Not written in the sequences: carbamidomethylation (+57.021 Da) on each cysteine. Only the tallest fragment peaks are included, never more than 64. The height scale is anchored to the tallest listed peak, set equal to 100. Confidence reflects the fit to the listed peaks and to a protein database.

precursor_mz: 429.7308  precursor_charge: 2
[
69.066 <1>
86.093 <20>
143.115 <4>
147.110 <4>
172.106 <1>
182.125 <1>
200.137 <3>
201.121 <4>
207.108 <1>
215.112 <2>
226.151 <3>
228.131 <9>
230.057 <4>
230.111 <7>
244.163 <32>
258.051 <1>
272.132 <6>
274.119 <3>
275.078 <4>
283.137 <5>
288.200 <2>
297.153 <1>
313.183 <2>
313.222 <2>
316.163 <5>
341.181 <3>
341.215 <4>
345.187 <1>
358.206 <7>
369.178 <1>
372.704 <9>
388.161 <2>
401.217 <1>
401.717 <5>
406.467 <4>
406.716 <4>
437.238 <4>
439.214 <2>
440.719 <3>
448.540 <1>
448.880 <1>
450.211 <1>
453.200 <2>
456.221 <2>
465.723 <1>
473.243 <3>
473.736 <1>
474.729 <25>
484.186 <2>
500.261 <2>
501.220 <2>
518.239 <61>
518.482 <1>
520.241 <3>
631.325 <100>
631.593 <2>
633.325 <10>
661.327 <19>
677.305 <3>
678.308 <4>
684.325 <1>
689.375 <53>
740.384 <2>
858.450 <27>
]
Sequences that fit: {"GGIICNPK": "99%"}
Mods: only the fixed ones
Formula: C36H63N11O11S
Calculated mass: 857.4429 Da
Precursor mass error: +4.8 ppm
Intensity explained: 55%
Species: Cuniculiplasma divulgatum
Neutral mass: 857.447 Da
Marked peaks: {"y(1)": 147.110, "a(3)": 200.137, "y(2)-H2O": 226.151, "b(3)": 228.131, "y(2)": 244.163, "int. IC": 274.119, "int. CN": 275.078, "a(4)": 313.222, "y(5)(2+)": 316.163, "y(3)-NH3": 341.181, "b(4)": 341.215, "y(3)": 358.206, "y(6)(2+)": 372.704, "int. ICN": 388.161, "y(7)(2+)": 401.217, "y(4)-NH3": 501.220, "y(4)": 518.239, "y(5)": 631.325, "prec": 858.450}

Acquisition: The sample analysed here came from Cuniculiplasma divulgatum. Experimental condition: strain: S5 (JCM 30642T); material: cells; medium: modified DSMZ medium 88. Proteins were subjected to digestion with trypsin.